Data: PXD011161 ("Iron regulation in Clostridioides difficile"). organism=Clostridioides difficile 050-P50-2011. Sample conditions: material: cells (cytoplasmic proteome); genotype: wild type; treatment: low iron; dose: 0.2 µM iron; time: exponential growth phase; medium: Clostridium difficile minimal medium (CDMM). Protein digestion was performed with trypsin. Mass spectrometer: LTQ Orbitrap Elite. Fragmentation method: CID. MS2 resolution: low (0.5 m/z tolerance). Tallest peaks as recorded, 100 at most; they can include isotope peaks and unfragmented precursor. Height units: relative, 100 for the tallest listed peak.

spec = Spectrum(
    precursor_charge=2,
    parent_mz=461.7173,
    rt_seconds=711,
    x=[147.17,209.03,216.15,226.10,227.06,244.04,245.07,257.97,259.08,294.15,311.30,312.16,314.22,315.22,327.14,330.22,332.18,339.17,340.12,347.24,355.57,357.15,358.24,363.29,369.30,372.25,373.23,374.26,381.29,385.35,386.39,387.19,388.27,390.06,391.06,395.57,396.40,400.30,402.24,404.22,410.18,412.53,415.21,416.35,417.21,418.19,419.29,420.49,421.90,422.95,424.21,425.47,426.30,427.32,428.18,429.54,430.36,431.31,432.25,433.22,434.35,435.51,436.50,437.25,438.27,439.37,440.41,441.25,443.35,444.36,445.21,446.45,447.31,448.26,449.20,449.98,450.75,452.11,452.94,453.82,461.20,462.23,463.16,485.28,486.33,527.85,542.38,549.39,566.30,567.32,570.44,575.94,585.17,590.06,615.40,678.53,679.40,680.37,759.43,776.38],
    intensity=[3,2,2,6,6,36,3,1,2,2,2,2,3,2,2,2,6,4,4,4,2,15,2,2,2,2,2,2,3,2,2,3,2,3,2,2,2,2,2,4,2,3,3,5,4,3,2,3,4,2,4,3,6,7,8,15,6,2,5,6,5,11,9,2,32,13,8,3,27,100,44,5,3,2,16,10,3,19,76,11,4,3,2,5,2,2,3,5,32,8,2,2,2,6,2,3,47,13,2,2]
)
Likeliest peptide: DQLQGSM[Oxidation]K (near certain)
Mods: oxidation on M7
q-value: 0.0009
Precursor neutral mass: 921.420 Da
Peaks accounted for: 147.17: y1, 381.29: y3, 438.27: y4, 566.30: y5, 679.40: y6, 244.04: b2, 357.15: b3, 485.28: b4, 542.38: b5, 776.38: b7, 226.10: b2-H2O, 339.17: b3-H2O, 759.43: b7-NH3, 452.94: p-H2O^2, 358.24: b3 isotope, 486.33: b4 isotope, 567.32: y5 isotope, 680.37: y6 isotope